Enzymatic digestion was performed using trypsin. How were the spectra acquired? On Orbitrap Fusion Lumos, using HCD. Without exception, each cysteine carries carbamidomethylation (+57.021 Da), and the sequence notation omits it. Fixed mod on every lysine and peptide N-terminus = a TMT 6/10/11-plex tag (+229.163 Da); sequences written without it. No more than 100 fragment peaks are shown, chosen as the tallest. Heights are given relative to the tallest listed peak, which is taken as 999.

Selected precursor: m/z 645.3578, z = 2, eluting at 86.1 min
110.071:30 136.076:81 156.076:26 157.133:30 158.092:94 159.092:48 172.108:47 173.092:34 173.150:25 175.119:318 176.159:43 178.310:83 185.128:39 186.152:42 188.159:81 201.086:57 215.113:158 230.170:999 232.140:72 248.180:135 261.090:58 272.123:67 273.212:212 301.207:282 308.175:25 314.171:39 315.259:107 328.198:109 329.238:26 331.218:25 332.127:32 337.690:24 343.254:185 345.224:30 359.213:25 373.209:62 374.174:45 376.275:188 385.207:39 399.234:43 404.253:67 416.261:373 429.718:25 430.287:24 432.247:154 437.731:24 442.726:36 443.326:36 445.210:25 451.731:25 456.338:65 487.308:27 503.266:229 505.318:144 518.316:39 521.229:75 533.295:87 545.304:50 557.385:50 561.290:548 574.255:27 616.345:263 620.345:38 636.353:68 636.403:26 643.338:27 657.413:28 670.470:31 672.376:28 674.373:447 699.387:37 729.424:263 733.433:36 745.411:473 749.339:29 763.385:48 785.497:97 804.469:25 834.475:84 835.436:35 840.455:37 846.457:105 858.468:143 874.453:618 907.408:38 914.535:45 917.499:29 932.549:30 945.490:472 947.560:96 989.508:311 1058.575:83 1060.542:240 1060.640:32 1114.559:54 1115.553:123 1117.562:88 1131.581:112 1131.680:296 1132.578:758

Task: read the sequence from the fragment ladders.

The precursor sits at m/z 645.3578 with charge 2+, so the neutral mass is 1288.701 Da.

y series read C-terminus first; origin at water plus a proton (19.018):
y1 175.119: +156.101 = R
y2 232.140: +57.021 = G
y3 345.224: +113.084 = L/I
y4 416.261: +71.037 = A
y5 545.304: +129.043 = E
y6 616.345: +71.041 = A
y7 729.424: +113.079 = L/I
y8 858.468: +129.044 = E
y9 989.508: +131.040 = M
MH+ - last y ion: 300.20 = A with the terminal +229.16

Series: b; read from: N-terminus; start: a proton (1.007):
b1 301.207: +300.200 = A with the terminal +229.16
b2 432.247: +131.040 = M
b3 561.290: +129.043 = E
b4 674.373: +113.083 = L/I
b5 745.411: +71.038 = A
b6 874.453: +129.042 = E
b7 945.490: +71.037 = A
b8 1058.575: +113.085 = L/I
Whole peptide (MH+, less water) minus the last b ion: 213.12 = a gap that may be G + R, or N + V (this step gives no order)

The peptide comes out as AMEIAEALGR, calculated mass 1288.701 Da. The mass differences alone cannot distinguish L from I.

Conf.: 99%
Peak identities: y1 = 175.119; y2 = 232.140; y3 = 345.224; y4 = 416.261; y5 = 545.304; y6 = 616.345; y7 = 729.424; y8 = 858.468; y9 = 989.508; b1 = 301.207; b2 = 432.247; b3 = 561.290; b4 = 674.373; b5 = 745.411; b6 = 874.453; b7 = 945.490; b8 = 1058.575; y1-NH3 = 158.092; y2-NH3 = 215.113; y3-NH3 = 328.198; y4-NH3 = 399.234; y8-H2O = 840.455; a1 = 273.212; a2 = 404.253; a3 = 533.295; a6 = 846.457; a7 = 917.499; prec-H2O++ = 636.353; internal-IA-CO = 157.133; internal-AE-CO = 173.092; internal-IA = 185.128; internal-AE = 201.086; internal-ME = 261.090; internal-AEA = 272.123; internal-EIA = 314.171; internal-MEI = 374.174; internal-IAEA = 385.207; internal-MEIA = 445.210; tag ion = 230.170